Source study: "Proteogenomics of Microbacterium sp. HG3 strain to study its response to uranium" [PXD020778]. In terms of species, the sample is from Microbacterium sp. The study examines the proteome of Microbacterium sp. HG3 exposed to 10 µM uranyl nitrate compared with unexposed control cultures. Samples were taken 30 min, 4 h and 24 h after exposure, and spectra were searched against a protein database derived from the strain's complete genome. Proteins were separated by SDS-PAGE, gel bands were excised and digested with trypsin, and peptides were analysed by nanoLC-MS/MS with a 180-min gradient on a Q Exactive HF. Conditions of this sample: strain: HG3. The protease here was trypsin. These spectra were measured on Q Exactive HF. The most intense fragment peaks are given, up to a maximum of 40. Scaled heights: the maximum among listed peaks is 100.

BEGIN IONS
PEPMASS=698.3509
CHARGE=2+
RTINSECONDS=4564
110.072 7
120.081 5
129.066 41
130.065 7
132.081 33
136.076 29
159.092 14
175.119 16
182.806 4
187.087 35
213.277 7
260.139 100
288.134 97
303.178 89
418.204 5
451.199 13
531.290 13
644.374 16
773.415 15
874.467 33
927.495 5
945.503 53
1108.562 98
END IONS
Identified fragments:
* 136.076 = Imm-Y
* 159.092 = Imm-W
* 175.119 = y1
* 260.139 = a2
* 288.134 = b2
* 303.178 = y2
* 418.204 = y3
* 451.199 = b3
* 531.290 = y4
* 644.374 = y5
* 773.415 = y6
* 874.467 = y7
* 927.495 = y8-18
* 945.503 = y8
* 1108.562 = y9
Plausible peptides: {"TWYATEILDQR": "secure"}
Chemical formula: C63H94N16O20 | Share of listed intensity explained: 81% | Observed mass: 1394.687 Da | Residues the ladder does not order: T1-W2